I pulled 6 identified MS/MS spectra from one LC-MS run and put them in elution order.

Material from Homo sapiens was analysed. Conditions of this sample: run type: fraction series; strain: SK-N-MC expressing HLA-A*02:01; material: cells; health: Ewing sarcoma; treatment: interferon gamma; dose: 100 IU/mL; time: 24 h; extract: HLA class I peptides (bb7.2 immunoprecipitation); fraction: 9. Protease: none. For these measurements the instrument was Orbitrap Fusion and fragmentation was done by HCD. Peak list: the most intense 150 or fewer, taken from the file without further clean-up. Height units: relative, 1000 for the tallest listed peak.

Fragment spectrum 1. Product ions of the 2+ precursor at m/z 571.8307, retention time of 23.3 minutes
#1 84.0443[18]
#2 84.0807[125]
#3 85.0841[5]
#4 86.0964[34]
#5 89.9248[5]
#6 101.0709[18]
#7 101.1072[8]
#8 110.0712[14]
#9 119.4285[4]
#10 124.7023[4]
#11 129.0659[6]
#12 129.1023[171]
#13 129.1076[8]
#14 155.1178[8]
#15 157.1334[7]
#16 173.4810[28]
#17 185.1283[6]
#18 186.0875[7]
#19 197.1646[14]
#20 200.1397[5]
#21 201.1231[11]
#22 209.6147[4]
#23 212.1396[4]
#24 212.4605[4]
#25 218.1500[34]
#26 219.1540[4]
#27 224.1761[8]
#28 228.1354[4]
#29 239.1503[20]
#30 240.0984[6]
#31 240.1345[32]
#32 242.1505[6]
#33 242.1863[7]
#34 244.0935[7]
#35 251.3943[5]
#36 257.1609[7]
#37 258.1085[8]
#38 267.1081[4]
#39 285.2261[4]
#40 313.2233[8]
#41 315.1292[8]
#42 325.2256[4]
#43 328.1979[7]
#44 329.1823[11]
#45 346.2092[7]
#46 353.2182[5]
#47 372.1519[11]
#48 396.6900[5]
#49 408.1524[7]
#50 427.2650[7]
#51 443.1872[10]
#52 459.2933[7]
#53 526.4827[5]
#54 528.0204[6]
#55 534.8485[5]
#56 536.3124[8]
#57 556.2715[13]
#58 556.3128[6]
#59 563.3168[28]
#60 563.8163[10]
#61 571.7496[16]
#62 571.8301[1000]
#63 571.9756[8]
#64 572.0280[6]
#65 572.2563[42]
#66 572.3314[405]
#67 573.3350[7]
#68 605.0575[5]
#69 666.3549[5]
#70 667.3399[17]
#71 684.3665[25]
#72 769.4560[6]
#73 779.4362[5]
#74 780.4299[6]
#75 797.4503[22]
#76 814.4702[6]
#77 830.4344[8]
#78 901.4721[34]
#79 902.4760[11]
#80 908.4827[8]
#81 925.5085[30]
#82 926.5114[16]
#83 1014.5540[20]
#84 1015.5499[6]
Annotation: 218.1500 y2, 346.2092 y3, 459.2933 y4, 830.4344 y7, 901.4721 y8, 1014.5540 y9, 242.1863 b2, 313.2233 b3, 427.2650 b4, 556.3128 b5, 684.3665 b6, 797.4503 b7, 925.5085 b8, 200.1397 y2-18, 201.1231 y2-17, 328.1979 y3-18, 329.1823 y3-17, 224.1761 b2-18, 666.3549 b6-18, 667.3399 b6-17, 779.4362 b7-18, 780.4299 b7-17, 908.4827 b8-17, 101.1072 a1, 285.2261 a3, 769.4560 a7, 563.3168 precursor-17(2+), 571.8301 precursor(2+), 315.1292 int ANE, 372.1519 int NEQ, 443.1872 int ANEQ, 84.0443 Imm-E-18, 84.0807 Imm-K-17, 86.0964 Imm-L/I, 101.0709 Imm-Q, 85.0841 Imm-K-17 13C, 219.1540 y2 13C, 563.8163 precursor-17(2+) 13C, 902.4760 y8 13C, 926.5114 b8 13C, 1015.5499 y9 13C
Top candidate: KLANEQIQKA - firm, 99%
Formula: C49H87N15O16; Monoisotopic mass: 1141.6455 Da; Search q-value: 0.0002; Protein: Anthrax toxin receptor 2 (ANTXR2, P58335); Location: 125-134; Order not fixed by the main ion series: K9-A10

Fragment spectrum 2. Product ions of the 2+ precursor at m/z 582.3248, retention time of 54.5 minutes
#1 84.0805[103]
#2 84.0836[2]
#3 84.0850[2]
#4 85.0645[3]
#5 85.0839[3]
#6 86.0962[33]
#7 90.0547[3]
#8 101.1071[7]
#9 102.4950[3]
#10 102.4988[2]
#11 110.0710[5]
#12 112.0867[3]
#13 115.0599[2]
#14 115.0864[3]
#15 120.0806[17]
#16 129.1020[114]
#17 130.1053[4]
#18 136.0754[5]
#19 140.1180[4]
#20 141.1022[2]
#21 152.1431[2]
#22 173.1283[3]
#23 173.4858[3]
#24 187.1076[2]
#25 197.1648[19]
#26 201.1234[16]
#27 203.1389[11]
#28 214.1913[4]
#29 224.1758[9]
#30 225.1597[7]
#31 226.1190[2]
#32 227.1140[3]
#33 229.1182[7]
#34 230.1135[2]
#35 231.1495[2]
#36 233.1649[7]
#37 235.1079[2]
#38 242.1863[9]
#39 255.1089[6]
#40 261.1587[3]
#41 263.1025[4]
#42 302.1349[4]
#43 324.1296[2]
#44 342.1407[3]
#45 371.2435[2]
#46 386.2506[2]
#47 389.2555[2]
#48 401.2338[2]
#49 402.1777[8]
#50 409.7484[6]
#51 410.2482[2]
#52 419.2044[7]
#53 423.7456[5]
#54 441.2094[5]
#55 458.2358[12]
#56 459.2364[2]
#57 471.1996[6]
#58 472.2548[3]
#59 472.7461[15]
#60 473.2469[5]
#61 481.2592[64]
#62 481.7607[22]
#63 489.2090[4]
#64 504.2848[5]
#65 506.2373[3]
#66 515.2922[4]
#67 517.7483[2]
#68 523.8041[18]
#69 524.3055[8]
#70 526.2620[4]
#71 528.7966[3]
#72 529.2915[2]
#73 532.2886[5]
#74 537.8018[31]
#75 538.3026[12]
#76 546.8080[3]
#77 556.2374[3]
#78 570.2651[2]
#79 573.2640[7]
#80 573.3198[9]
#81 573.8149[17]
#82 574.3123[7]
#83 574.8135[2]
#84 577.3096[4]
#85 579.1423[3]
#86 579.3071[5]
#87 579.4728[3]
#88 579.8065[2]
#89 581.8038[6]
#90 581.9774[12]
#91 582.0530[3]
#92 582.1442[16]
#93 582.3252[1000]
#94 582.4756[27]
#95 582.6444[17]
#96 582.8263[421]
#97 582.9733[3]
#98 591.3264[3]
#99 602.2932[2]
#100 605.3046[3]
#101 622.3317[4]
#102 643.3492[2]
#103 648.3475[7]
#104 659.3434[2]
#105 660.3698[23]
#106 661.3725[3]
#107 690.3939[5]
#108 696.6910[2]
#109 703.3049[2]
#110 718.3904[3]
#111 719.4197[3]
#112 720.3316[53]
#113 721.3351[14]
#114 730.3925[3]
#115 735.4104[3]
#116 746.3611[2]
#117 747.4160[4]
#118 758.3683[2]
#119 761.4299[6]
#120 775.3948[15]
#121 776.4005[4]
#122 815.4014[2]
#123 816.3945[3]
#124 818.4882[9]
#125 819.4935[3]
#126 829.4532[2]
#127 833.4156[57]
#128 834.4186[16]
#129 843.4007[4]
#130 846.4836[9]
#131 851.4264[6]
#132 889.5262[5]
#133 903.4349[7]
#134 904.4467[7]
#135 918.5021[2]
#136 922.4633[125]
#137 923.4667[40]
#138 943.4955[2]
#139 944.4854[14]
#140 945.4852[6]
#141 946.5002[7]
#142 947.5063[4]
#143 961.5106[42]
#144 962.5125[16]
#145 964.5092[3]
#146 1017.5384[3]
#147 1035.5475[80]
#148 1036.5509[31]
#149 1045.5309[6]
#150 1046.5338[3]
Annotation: 90.0547 y1, 203.1389 y2, 660.3698 y6, 775.3948 y7, 922.4633 y8, 1035.5475 y9, 242.1863 b2, 389.2555 b3, 504.2848 b4, 747.4160 b6, 846.4836 b7, 423.7456 b7(2+), 961.5106 b8, 481.2592 b8(2+), 537.8018 b9(2+), 758.3683 y7-17, 1017.5384 y9-18, 224.1758 b2-18, 225.1597 b2-17, 371.2435 b3-18, 730.3925 b6-17, 829.4532 b7-17, 943.4955 b8-18, 944.4854 b8-17, 472.2548 b8-18(2+), 472.7461 b8-17(2+), 528.7966 b9-18(2+), 529.2915 b9-17(2+), 101.1071 a1, 214.1913 a2, 719.4197 a6, 818.4882 a7, 573.3198 precursor-18(2+), 573.8149 precursor-17(2+), 582.3252 precursor(2+), 187.1076 int SV, 201.1234 int DL-28, 229.1182 int DL, 233.1649 int LF-28, 235.1079 int FD-28, 261.1587 int LF, 263.1025 int FD, 302.1349 int SVD, 419.2044 int FDR, 458.2358 int DRSV, 506.2373 int FDRS, 532.2886 int LFDR, 84.0805 Imm-K-17, 86.0962 Imm-L/I, 112.0867 Imm-R-17, 120.0806 Imm-F, 459.2364 int DRSV 13C, 473.2469 b8-17(2+) 13C, 481.7607 b8(2+) 13C, 538.3026 b9(2+) 13C, 574.3123 precursor-17(2+) 13C, 574.8135 precursor-17(2+) 13C2, 582.8263 precursor(2+) 13C, 661.3725 y6 13C, 776.4005 y7 13C, 819.4935 a7 13C, 923.4667 y8 13C, 945.4852 b8-17 13C, 962.5125 b8 13C, 1036.5509 y9 13C
Top candidate: KLFDRSVDLA - firm, 99%
Formula: C52H86N14O16; Monoisotopic mass: 1162.6346 Da; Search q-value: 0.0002; Protein: Protein lin-37 homolog (LIN37, Q96GY3); Location: 98-107; Order not fixed by the main ion series: R5-S6

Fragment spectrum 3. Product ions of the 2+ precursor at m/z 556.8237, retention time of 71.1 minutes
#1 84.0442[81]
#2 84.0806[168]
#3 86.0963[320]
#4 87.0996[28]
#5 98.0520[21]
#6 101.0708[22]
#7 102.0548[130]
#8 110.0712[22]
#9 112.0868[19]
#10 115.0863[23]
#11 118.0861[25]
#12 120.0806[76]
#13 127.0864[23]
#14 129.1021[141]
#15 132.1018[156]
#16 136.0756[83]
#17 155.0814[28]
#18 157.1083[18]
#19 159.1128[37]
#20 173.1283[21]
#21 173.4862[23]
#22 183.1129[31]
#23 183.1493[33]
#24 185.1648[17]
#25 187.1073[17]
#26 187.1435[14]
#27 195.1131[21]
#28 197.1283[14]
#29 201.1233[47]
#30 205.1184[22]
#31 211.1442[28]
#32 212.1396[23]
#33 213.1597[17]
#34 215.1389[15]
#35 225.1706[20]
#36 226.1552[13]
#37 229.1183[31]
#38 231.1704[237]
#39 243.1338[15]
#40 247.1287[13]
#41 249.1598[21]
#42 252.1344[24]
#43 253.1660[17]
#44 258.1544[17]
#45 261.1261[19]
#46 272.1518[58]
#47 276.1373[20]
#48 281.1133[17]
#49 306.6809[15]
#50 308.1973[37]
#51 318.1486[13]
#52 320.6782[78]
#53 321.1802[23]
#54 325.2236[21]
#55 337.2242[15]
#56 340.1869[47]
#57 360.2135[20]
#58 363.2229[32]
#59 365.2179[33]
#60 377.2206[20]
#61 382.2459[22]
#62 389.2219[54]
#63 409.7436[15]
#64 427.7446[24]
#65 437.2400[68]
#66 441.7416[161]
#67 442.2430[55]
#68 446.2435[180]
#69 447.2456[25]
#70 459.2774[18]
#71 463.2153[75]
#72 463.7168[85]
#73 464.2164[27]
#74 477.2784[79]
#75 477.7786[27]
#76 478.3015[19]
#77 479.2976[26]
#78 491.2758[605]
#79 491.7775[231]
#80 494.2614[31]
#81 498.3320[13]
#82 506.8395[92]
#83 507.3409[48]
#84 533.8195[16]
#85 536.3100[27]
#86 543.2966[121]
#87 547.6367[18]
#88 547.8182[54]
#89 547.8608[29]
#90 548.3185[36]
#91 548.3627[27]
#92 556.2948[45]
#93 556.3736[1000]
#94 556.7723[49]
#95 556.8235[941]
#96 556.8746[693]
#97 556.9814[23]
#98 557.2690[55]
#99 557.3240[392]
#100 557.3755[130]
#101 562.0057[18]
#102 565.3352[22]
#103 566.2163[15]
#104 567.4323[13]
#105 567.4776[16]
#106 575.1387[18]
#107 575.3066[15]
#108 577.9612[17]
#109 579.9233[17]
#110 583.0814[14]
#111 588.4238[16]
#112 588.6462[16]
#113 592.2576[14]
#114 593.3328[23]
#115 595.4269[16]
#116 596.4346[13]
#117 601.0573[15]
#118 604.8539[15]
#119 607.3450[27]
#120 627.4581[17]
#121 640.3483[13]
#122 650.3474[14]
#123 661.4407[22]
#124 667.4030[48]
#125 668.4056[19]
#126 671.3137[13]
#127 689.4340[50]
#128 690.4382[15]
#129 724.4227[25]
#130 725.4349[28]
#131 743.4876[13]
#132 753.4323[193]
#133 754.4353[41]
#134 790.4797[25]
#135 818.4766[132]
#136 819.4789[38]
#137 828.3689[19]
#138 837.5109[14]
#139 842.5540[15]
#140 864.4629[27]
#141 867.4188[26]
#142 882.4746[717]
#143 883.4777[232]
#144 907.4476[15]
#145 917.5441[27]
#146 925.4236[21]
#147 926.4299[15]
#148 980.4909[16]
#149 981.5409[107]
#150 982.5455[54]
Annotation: 132.1018 y1, 231.1704 y2, 360.2135 y3, 667.4030 y6, 724.4227 y7, 837.5109 y8, 276.1373 b2, 389.2219 b3, 446.2435 b4, 543.2966 b5, 272.1518 b5(2+), 640.3483 b6, 320.6782 b6(2+), 753.4323 b7, 377.2206 b7(2+), 882.4746 b8, 441.7416 b8(2+), 981.5409 b9, 491.2758 b9(2+), 213.1597 y2-18, 212.1396 b2-64, 325.2236 b3-64, 382.2459 b4-64, 479.2976 b5-64, 689.4340 b7-64, 818.4766 b8-64, 864.4629 b8-18, 917.5441 b9-64, 725.4349 a7, 547.8182 precursor-18(2+), 556.8235 precursor(2+), 127.0864 int GP-28, 155.0814 int GP, 183.1493 int PL-28, 195.1131 int PP, 201.1233 int EV-28, 211.1442 int PL, 215.1389 int LE-28, 229.1183 int EV, 243.1338 int LE, 252.1344 int GPP, 261.1261 int M[+15.9949]L, 308.1973 int PPL, 318.1486 int M[+15.9949]LG, 340.1869 int PLE, 365.2179 int LGPP, 437.2400 int PPLE, 536.3100 int PPLEV, 84.0442 Imm-E-18, 84.0806 Imm-K-17, 86.0963 Imm-L/I, 102.0548 Imm-E, 87.0996 Imm-L/I 13C, 321.1802 b6(2+) 13C, 442.2430 b8(2+) 13C, 447.2456 b4 13C, 491.7775 b9(2+) 13C, 548.3185 precursor-18(2+) 13C, 668.4056 y6 13C, 690.4382 b7-64 13C, 754.4353 b7 13C, 819.4789 b8-64 13C, 883.4777 b8 13C, 982.5455 b9 13C
Top candidate: KM[+15.9949]LGPPLEVL - firm, 99%
Formula: C51H89N11O14S; Monoisotopic mass: 1111.6311 Da; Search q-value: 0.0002; Protein: Serine/threonine-protein kinase greatwall (MASTL, Q96GX5); Location: 634-643; Order not fixed by the main ion series: K1-M2

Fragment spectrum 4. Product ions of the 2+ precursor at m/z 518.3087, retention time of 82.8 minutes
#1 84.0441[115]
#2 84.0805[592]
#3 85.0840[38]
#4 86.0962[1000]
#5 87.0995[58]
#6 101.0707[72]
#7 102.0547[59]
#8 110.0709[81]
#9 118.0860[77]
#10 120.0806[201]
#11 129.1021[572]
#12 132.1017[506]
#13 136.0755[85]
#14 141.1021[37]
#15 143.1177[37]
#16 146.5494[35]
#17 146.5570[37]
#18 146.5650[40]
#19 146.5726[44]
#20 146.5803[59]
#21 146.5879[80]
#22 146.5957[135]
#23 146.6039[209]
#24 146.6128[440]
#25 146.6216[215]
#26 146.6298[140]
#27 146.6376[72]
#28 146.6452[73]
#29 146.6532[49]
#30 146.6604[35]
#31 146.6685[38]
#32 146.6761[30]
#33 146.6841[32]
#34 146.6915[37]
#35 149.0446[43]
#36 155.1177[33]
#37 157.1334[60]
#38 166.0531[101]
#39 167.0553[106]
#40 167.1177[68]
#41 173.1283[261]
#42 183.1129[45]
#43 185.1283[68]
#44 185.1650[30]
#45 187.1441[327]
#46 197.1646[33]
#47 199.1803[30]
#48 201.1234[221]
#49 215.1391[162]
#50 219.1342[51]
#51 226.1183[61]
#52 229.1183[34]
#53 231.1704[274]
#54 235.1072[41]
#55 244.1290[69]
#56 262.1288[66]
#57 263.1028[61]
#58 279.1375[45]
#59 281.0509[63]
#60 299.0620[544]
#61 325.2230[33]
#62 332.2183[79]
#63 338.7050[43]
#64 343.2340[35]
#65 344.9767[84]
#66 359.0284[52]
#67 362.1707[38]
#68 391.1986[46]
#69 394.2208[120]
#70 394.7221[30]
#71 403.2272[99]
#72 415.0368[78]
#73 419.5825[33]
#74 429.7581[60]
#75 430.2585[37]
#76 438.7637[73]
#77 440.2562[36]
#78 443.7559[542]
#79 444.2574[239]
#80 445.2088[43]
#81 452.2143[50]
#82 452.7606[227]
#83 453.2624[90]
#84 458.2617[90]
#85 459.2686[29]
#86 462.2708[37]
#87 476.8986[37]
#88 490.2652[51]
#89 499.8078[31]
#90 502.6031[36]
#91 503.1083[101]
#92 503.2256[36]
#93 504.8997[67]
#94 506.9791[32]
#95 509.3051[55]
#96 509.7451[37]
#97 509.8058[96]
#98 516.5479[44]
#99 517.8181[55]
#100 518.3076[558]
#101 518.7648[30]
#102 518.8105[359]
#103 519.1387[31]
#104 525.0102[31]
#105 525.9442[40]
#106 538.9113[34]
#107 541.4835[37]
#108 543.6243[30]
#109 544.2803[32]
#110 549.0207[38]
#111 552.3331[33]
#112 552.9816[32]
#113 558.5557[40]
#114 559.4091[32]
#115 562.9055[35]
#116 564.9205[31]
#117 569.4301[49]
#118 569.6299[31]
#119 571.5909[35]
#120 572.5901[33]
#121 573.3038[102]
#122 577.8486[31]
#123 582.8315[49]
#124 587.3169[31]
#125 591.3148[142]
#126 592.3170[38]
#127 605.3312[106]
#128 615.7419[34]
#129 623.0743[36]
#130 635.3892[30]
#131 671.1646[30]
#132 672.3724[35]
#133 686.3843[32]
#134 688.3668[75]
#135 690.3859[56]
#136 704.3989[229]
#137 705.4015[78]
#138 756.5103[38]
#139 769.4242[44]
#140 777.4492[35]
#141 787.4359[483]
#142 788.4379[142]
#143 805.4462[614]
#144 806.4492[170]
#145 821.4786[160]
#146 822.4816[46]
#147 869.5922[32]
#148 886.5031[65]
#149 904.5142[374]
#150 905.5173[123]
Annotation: 132.1017 y1, 231.1704 y2, 332.2183 y3, 821.4786 y7, 215.1391 b2, 343.2340 b3, 458.2617 b4, 605.3312 b5, 704.3989 b6, 805.4462 b7, 403.2272 b7(2+), 904.5142 b8, 452.7606 b8(2+), 325.2230 b3-18, 587.3169 b5-18, 686.3843 b6-18, 787.4359 b7-18, 394.2208 b7-18(2+), 886.5031 b8-18, 443.7559 b8-18(2+), 187.1441 a2, 777.4492 a7, 509.3051 precursor-18(2+), 518.3076 precursor(2+), 173.1283 int VT-28, 183.1129 int VT-18, 201.1234 int VT, 235.1072 int DF-28, 244.1290 int KD, 263.1028 int DF, 362.1707 int DFV, 391.1986 int KDF, 490.2652 int KDFV, 84.0805 Imm-K-17, 86.0962 Imm-L/I, 120.0806 Imm-F, 85.0840 Imm-K-17 13C, 87.0995 Imm-L/I 13C, 394.7221 b7-18(2+) 13C, 444.2574 b8-18(2+) 13C, 453.2624 b8(2+) 13C, 459.2686 b4 13C, 518.8105 precursor(2+) 13C, 705.4015 b6 13C, 788.4379 b7-18 13C, 806.4492 b7 13C, 822.4816 y7 13C, 905.5173 b8 13C
Top candidate: TLKDFVTVL - firm, 99%
Formula: C49H82N10O14; Monoisotopic mass: 1034.6012 Da; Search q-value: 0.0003; Protein: Sulfhydryl oxidase 2 (QSOX2, Q6ZRP7); Location: 352-360; Order not fixed by the main ion series: T1-L2

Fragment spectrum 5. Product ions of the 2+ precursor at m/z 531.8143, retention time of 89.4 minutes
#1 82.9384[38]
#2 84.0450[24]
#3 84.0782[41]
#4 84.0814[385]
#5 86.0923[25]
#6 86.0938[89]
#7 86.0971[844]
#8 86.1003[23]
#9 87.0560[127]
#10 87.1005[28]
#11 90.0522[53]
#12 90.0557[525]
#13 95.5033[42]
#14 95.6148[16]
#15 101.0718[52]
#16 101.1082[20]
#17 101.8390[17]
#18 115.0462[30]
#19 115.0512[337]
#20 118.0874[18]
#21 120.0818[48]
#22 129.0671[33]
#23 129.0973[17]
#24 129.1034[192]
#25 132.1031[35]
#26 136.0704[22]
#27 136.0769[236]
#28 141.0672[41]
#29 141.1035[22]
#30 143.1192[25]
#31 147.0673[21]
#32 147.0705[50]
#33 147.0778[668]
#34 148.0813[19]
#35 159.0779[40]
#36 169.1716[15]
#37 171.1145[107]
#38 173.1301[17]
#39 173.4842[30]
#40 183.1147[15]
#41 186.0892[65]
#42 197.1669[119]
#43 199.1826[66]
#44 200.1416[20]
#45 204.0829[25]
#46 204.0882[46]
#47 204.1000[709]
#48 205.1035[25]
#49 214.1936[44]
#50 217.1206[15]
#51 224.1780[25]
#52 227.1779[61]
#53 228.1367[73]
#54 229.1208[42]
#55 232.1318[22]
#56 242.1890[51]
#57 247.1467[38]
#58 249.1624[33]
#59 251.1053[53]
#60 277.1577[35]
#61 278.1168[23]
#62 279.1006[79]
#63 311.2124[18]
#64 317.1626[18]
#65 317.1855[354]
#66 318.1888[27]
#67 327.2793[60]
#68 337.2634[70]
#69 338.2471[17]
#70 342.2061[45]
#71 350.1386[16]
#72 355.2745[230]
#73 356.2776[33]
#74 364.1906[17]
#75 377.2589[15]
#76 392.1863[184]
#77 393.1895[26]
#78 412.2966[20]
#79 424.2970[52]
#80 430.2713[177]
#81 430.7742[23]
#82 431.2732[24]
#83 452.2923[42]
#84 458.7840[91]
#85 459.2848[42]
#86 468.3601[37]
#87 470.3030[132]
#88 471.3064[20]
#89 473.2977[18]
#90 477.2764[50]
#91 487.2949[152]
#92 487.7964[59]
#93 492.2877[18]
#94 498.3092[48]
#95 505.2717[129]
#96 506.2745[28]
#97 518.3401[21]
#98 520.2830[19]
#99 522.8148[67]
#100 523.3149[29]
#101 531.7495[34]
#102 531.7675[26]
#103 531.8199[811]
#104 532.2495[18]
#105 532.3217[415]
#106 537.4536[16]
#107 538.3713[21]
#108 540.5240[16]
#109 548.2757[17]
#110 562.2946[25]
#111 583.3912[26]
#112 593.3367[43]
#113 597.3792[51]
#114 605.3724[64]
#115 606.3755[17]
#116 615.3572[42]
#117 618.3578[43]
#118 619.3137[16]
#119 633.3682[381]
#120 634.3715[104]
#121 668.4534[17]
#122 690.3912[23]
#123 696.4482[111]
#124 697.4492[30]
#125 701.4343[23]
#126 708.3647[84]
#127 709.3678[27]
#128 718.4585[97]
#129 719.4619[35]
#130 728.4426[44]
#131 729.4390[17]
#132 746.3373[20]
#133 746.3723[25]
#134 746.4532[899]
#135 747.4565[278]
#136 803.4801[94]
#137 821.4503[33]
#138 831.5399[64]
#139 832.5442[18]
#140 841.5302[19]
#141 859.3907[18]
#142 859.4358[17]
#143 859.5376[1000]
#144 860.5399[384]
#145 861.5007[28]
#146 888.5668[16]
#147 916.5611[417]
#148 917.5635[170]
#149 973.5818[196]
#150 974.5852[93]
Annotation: 90.0557 y1, 147.0778 y2, 204.1000 y3, 317.1855 y4, 430.2713 y5, 593.3367 y6, 708.3647 y7, 821.4503 y8, 242.1890 b2, 355.2745 b3, 470.3030 b4, 633.3682 b5, 746.4532 b6, 859.5376 b7, 916.5611 b8, 458.7840 b8(2+), 973.5818 b9, 487.2949 b9(2+), 129.0671 y2-18, 186.0892 y3-18, 224.1780 b2-18, 337.2634 b3-18, 338.2471 b3-17, 452.2923 b4-18, 615.3572 b5-18, 728.4426 b6-18, 841.5302 b7-18, 101.1082 a1, 214.1936 a2, 327.2793 a3, 605.3724 a5, 718.4585 a6, 831.5399 a7, 888.5668 a8, 522.8148 precursor-18(2+), 531.8199 precursor(2+), 87.0560 int GG-28, 115.0512 int GG, 143.1192 int LG-28, 171.1145 int LG, 199.1826 int LI-28, 227.1779 int LI, 228.1367 int LGG, 229.1208 int ID, 249.1624 int YI-28, 251.1053 int DY-28, 277.1577 int YI, 279.1006 int DY, 342.2061 int LID, 392.1863 int IDY, 505.2717 int LIDY, 84.0814 Imm-K-17, 86.0971 Imm-L/I, 136.0769 Imm-Y, 87.1005 Imm-L/I 13C, 148.0813 y2 13C, 205.1035 y3 13C, 318.1888 y4 13C, 356.2776 b3 13C, 393.1895 int IDY 13C, 431.2732 y5 13C, 459.2848 b8(2+) 13C, 471.3064 b4 13C, 487.7964 b9(2+) 13C, 506.2745 int LIDY 13C, 523.3149 precursor-18(2+) 13C, 532.3217 precursor(2+) 13C, 606.3755 a5 13C, 634.3715 b5 13C, 709.3678 y7 13C, 719.4619 a6 13C, 747.4565 b6 13C, 832.5442 a7 13C, 860.5399 b7 13C, 917.5635 b8 13C, 974.5852 b9 13C
Top candidate: KLIDYILGGA - firm, 99%
Formula: C50H83N11O14; Monoisotopic mass: 1061.6121 Da; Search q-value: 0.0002; Protein: Protein phosphatase 1 regulatory subunit 15B (PPP1R15B, Q5SWA1); Location: 424-433; Order not fixed by the main ion series: K1-L2

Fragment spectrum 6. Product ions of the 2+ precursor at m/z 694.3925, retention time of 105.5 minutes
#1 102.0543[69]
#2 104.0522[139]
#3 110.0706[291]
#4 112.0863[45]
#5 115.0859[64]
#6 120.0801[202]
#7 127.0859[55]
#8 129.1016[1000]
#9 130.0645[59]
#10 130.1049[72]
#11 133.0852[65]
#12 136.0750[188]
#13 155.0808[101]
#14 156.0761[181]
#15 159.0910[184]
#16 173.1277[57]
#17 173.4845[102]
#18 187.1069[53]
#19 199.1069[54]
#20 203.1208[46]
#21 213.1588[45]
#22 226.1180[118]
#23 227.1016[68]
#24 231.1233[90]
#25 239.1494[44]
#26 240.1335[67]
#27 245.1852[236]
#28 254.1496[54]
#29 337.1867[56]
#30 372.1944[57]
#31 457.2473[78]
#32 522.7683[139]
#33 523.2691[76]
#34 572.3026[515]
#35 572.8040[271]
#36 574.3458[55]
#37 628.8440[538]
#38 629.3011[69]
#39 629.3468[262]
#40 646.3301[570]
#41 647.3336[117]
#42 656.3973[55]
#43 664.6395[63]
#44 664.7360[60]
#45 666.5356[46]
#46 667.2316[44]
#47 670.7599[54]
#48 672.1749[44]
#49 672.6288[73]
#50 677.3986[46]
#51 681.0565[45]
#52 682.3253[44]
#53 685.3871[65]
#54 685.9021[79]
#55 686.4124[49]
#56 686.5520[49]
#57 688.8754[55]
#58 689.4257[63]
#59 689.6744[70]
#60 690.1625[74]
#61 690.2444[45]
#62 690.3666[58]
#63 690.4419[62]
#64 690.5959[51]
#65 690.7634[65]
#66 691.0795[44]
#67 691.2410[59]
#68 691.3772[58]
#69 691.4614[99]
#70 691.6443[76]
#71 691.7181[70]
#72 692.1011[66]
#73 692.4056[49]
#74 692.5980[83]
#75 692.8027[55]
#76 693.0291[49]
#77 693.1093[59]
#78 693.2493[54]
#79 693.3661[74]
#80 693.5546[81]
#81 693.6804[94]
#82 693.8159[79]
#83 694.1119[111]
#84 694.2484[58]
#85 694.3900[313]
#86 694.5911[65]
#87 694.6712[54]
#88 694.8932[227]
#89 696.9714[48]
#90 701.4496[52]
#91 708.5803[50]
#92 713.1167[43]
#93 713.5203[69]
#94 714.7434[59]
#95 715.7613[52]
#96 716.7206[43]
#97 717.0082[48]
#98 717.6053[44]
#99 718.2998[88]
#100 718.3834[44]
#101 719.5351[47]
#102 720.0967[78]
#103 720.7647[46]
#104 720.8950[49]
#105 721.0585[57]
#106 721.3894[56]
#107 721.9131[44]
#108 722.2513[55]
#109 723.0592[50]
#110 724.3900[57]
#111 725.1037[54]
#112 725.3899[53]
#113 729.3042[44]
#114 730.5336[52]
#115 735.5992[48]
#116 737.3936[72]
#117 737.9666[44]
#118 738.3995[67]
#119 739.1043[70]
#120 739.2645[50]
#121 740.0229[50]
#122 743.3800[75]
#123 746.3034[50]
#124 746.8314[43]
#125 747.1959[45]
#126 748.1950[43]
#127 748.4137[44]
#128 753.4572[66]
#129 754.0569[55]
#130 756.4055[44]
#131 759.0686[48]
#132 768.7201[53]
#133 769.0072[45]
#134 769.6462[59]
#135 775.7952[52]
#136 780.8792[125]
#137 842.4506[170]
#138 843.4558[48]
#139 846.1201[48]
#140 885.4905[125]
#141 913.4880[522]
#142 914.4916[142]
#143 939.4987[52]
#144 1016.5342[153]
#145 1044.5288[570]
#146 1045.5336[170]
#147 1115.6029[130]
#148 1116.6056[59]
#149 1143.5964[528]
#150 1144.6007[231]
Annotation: 245.1852 y2, 646.3301 b5, 743.3800 b6, 372.1944 b6(2+), 842.4506 b7, 913.4880 b8, 457.2473 b8(2+), 1044.5288 b9, 522.7683 b9(2+), 1143.5964 b10, 572.3026 b10(2+), 628.8440 b11(2+), 629.3011 b5-17, 885.4905 a8, 1016.5342 a9, 1115.6029 a10, 685.3871 precursor-18(2+), 694.3900 precursor(2+), 104.0522 Imm-M, 112.0863 Imm-R-17, 120.0801 Imm-F, 523.2691 b9(2+) 13C, 572.8040 b10(2+) 13C, 629.3468 b11(2+) 13C, 647.3336 b5 13C, 694.8932 precursor(2+) 13C, 843.4558 b7 13C, 914.4916 b8 13C, 1045.5336 b9 13C, 1116.6056 a10 13C, 1144.6007 b10 13C
Top candidate: RLFNDPVAMVLL - firm, 99%
Formula: C64H106N16O16S; Monoisotopic mass: 1386.7693 Da; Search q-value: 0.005; Protein: Dol-P-Man:Man(5)GlcNAc(2)-PP-Dol alpha-1,3-mannosyltransferase (ALG3, Q92685); Location: 171-182; Order not fixed by the main ion series: R1-D5